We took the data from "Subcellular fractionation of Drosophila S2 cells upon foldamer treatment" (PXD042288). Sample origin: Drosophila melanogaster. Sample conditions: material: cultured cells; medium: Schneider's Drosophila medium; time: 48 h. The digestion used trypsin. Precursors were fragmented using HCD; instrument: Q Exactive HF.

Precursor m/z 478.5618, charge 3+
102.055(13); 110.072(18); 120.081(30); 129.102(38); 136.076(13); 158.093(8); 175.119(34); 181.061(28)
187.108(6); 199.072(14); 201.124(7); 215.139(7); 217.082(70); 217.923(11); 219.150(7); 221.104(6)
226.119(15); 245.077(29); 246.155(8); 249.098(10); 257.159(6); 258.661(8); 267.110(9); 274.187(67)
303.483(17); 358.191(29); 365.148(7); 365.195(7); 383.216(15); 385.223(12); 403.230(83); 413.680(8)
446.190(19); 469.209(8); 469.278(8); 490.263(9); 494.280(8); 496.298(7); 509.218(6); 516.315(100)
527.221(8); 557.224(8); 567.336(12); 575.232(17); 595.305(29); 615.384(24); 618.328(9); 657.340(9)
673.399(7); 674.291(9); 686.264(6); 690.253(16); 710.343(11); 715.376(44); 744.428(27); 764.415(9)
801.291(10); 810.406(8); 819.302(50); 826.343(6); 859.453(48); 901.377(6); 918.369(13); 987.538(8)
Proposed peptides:
1. DESDKDEVIEVR (prob. 0.99)
Error: -3.2 ppm; Explained intensity: 59%; Backbone bonds with an ion: 9 of 11; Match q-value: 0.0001; Species: Drosophila melanogaster; Observed mass: 1432.664 Da; Order not fixed by the main ion series: D1-E2, S3-D4
Peak identities: 175.119 (y1) | 274.187 (y2) | 403.230 (y3) | 516.315 (y4) | 258.661 (y4++) | 615.384 (y5) | 744.428 (y6) | 859.453 (y7) | 987.538 (y8) | 494.280 (y8++) | 595.305 (y10++) | 245.077 (b2) | 575.232 (b5) | 690.253 (b6) | 819.302 (b7) | 918.369 (b8) | 158.093 (y1-NH3) | 257.159 (y2-NH3) | 385.223 (y3-H2O) | 557.224 (b5-H2O) | 801.291 (b7-H2O) | 217.082 (a2) | 446.190 (internal-SDKD) | 102.055 (immonium E)